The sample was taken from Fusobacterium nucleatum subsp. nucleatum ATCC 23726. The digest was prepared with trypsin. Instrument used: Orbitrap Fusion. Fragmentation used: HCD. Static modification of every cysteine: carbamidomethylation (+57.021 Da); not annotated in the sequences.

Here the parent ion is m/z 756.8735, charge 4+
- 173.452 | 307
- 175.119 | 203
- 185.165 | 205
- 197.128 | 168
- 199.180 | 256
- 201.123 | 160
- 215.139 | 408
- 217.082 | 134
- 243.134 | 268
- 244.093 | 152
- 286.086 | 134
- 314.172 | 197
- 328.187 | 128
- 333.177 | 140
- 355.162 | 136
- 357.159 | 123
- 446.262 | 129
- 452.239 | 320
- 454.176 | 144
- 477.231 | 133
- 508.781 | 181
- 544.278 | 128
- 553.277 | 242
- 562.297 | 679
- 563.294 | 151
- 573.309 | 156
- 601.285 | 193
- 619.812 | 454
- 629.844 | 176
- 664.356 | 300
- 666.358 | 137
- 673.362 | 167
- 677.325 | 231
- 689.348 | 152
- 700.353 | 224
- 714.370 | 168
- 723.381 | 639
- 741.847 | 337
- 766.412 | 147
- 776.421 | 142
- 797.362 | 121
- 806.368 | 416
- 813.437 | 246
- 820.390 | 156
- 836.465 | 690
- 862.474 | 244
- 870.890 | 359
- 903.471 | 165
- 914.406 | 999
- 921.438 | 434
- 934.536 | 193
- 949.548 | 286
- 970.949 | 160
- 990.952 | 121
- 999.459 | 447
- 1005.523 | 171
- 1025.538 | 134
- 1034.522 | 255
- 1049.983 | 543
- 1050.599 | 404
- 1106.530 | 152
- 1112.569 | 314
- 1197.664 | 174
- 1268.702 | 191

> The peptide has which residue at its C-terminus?
Arginine, written R.

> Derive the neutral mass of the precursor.
Using (m/z − 1.00728) × 4, the mass is 3023.465 Da.

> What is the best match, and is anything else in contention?
VGDTVEVLITGLSEEEDDQEYITASRR
How sure: firm

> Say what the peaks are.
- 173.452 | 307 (none)
- 175.119 | 203 (y1)
- 185.165 | 205 (none)
- 197.128 | 168 (none)
- 199.180 | 256 (none)
- 201.123 | 160 (none)
- 215.139 | 408 (none)
- 217.082 | 134 (none)
- 243.134 | 268 (none)
- 244.093 | 152 (none)
- 286.086 | 134 (none)
- 314.172 | 197 (none)
- 328.187 | 128 (internal-VEV)
- 333.177 | 140 (none)
- 355.162 | 136 (b4-H2O)
- 357.159 | 123 (none)
- 446.262 | 129 (none)
- 452.239 | 320 (none)
- 454.176 | 144 (none)
- 477.231 | 133 (none)
- 508.781 | 181 (none)
- 544.278 | 128 (none)
- 553.277 | 242 (none)
- 562.297 | 679 (y9²⁺)
- 563.294 | 151 (none)
- 573.309 | 156 (y5-NH3)
- 601.285 | 193 (b6)
- 619.812 | 454 (y10²⁺)
- 629.844 | 176 (none)
- 664.356 | 300 (none)
- 666.358 | 137 (none)
- 673.362 | 167 (none)
- 677.325 | 231 (y11²⁺)
- 689.348 | 152 (none)
- 700.353 | 224 (b7)
- 714.370 | 168 (none)
- 723.381 | 639 (none)
- 741.847 | 337 (y12²⁺)
- 766.412 | 147 (none)
- 776.421 | 142 (none)
- 797.362 | 121 (y13-H2O²⁺)
- 806.368 | 416 (y13²⁺)
- 813.437 | 246 (b8)
- 820.390 | 156 (none)
- 836.465 | 690 (none)
- 862.474 | 244 (none)
- 870.890 | 359 (y14²⁺)
- 903.471 | 165 (none)
- 914.406 | 999 (y15²⁺)
- 921.438 | 434 (none)
- 934.536 | 193 (none)
- 949.548 | 286 (none)
- 970.949 | 160 (y16²⁺)
- 990.952 | 121 (y17-NH3²⁺)
- 999.459 | 447 (y17²⁺)
- 1005.523 | 171 (none)
- 1025.538 | 134 (none)
- 1034.522 | 255 (none)
- 1049.983 | 543 (y18²⁺)
- 1050.599 | 404 (none)
- 1106.530 | 152 (y19²⁺)
- 1112.569 | 314 (none)
- 1197.664 | 174 (none)
- 1268.702 | 191 (none)
Another precursor seems to contribute: ALTHTELHIIESIGENTQLTMNELADK, 4+, precursor 756.14. Ions: 333.177 is y3 | 446.262 is y4 | 689.348 is y6 | 766.412 is b7 | 820.390 is y7 | 903.471 is b8 | 921.438 is y8 | 1034.522 is y9